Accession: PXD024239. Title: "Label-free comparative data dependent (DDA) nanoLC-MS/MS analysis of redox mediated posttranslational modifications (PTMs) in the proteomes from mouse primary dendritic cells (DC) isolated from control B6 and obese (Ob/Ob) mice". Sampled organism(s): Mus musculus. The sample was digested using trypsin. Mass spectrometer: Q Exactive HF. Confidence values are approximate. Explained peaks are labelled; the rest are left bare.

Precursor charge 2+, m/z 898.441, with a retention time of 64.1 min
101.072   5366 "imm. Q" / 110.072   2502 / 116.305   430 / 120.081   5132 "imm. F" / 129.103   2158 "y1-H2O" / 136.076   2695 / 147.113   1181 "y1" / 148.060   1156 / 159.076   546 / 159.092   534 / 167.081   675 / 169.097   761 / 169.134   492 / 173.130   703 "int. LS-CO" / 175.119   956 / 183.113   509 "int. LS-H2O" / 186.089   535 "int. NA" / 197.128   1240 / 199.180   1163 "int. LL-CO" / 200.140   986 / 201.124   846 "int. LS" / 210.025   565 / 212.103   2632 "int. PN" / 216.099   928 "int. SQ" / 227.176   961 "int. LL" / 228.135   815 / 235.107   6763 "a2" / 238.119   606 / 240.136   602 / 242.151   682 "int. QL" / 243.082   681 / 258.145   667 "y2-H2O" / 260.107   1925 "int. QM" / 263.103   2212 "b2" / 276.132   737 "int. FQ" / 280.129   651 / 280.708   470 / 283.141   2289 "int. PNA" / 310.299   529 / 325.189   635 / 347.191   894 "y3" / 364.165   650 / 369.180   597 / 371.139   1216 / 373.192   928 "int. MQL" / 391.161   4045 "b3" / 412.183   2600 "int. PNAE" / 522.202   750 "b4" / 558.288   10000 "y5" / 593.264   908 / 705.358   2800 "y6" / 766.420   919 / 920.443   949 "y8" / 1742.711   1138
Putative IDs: {"DFQMQLLSQFPNAEK": "near certain, 99%"}
Modified residues: none
Formula: C80H122N20O25S
Monoisotopic mass: 1794.8611 Da
Bonds covered: 8 of 14
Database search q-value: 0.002
Species: Mus musculus
Stretches of unproven order: D1-F2, Q5-L7, S8-Q9, P11-N12, A13-E14